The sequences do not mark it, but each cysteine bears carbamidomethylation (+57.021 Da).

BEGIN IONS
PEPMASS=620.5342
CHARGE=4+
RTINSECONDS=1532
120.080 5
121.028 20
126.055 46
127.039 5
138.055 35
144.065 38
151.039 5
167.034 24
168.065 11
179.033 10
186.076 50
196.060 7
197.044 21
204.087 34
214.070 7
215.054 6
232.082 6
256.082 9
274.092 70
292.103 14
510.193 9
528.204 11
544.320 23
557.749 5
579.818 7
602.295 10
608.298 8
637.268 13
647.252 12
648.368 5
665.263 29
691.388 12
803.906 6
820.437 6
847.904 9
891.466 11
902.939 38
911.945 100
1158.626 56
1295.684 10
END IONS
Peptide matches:
1. ESSSHHPGIAEFPSRGK plus O-linked sugar of composition HexNAc1Hex1NeuAc1 (+656.228 Da), site not determined (90%)
Measured neutral mass: 2478.108 Da
Marked peaks: imm. F at 120.080, HexNAc fragment oxonium at 138.055, HexNAc fragment oxonium at 144.065, HexNAc-2H2O oxonium at 168.065, HexNAc-H2O oxonium at 186.076, HexNAc oxonium at 204.087, NeuAc-H2O oxonium at 274.092, NeuAc oxonium at 292.103, b5-H2O at 510.193, b5 at 528.204, y5 at 544.320, b11-H2O^2 at 557.749, y11^2 at 579.818, Y0^3 at 608.298, a6 at 637.268, b6-H2O at 647.252, b6 at 665.263, y6 at 691.388, y15^2 at 803.906, y7 at 820.437, y8 at 891.466, Y0^2 at 911.945, y11 at 1158.626, y12 at 1295.684

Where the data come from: Species sampled: Homo sapiens. Conditions of this sample: material: L-PRF conditioned medium; extract: conditioned medium, 3 kDa ultrafiltration. The peptides come from proteins digested with trypsin. Acquisition details: instrument LTQ Orbitrap Elite, fragmentation HCD.